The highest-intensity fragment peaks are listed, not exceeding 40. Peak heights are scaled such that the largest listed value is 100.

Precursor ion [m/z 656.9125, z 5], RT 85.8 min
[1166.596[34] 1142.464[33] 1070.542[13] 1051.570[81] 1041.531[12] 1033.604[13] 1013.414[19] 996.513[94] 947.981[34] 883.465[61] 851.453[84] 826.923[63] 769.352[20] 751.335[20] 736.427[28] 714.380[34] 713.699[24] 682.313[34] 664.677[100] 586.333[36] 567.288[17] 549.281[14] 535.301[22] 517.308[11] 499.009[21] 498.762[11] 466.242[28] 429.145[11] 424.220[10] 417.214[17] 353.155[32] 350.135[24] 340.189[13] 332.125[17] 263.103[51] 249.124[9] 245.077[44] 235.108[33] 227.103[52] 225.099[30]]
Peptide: SHQLTDSEDEFPEITEEMEKEIKNVFR (99%)
Modifications: none
Calculated mass: 3279.5242 Da
Precursor error: +0.6 ppm
Bonds covered: 14 of 26
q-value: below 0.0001
Observed mass: 3279.526 Da
Order taken from the database: S1-H2, E8-D9, T15-E19, K20-K23, N24-R27
Assignments: y4 (535.301), y8 (1033.604), y8++ (517.308), y13++ (826.923), y14++ (883.465), y15++ (947.981), y16++ (996.513), y16+++ (664.677), y17+++ (713.699), b2 (225.099), b3 (353.155), b4 (466.242), b5 (567.288), b6 (682.313), b7 (769.352), b9 (1013.414), b10 (1142.464), b5-H2O (549.281), b7-H2O (751.335), internal PE (227.103), internal ED (245.077), internal PEI (340.189)

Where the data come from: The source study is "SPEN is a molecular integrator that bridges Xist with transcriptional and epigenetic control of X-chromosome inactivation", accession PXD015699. Origin (species): Mus musculus. Recorded for this sample: material: nuclear extract; extract: GFP-trap immunoprecipitate. Cleaved with trypsin. Instrument used: Q Exactive HF-X. Fragmentation used: HCD.